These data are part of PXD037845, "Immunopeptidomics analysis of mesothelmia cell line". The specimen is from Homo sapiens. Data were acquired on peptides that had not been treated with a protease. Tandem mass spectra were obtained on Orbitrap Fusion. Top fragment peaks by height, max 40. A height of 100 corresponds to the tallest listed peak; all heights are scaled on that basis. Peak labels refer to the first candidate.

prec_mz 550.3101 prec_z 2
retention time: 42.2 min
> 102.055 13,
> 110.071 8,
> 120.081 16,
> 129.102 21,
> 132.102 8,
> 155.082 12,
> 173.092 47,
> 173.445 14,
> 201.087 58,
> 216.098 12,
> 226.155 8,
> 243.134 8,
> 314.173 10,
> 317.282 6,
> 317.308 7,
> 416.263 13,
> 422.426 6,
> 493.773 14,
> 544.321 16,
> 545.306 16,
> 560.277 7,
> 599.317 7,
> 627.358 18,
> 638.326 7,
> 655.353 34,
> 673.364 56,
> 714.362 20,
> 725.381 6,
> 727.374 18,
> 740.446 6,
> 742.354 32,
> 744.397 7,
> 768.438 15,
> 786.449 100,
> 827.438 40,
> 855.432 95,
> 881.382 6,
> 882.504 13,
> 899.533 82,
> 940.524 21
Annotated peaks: 102.055 imm(E); 132.102 y1; 173.092 a2; 201.087 b2; 243.134 EL internal; 314.173 b3; 599.317 b5; 727.374 b6; 768.438 y6-H2O; 786.449 y6; 827.438 a7; 855.432 b7; 882.504 y7-NH3; 899.533 y7
Interpretation: AELERQQIL (99%)
Modifications: none
Elemental formula: C47H82N14O16
Theoretical neutral mass: 1098.6033 Da
Backbone bonds with an ion: 6 of 8
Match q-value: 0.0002
From protein: LIM domain only protein 7 (LMO7, Q8WWI1)
Species: Homo sapiens
Neutral mass: 1098.606 Da
Order not shown by the fragments: A1-E2, E4-R5